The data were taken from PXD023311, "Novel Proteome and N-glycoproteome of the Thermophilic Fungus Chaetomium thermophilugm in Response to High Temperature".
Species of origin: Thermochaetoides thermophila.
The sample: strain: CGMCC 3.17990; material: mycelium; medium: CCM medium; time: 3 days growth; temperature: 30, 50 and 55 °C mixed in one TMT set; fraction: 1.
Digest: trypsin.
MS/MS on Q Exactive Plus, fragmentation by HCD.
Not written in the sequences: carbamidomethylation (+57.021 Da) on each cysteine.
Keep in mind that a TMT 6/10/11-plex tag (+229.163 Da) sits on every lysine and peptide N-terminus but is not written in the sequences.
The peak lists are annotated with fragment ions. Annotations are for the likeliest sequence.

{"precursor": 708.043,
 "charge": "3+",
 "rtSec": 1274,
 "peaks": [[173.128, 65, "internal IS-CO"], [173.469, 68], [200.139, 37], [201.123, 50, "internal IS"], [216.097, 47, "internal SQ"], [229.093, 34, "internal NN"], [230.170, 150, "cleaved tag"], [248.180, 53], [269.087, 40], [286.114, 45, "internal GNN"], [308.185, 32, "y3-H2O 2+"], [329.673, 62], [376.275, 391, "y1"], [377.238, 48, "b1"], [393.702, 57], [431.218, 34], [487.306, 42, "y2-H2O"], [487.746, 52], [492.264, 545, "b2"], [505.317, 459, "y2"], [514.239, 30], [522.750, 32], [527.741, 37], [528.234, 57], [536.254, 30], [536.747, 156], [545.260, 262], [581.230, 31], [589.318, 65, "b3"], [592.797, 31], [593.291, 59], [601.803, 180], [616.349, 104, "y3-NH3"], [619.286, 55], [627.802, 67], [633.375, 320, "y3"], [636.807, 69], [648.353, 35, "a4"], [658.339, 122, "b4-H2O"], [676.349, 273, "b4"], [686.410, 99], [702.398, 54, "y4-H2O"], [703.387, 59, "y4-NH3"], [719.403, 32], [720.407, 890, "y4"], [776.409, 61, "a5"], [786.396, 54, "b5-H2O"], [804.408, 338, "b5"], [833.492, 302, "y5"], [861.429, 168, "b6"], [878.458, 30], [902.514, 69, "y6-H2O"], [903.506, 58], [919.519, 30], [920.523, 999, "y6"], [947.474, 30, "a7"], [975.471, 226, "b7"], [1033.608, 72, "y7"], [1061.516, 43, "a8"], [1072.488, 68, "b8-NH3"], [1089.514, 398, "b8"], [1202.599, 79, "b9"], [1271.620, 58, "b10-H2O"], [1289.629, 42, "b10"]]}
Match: FDPSQGNNISLSQEK - 99%
Mods: only the fixed ones
Elemental formula: C86[13C]8H150N22[15N]2O31
Theoretical neutral mass: 2121.1108 Da
Species: Chaetomium thermophilum
Order not shown by the fragments: none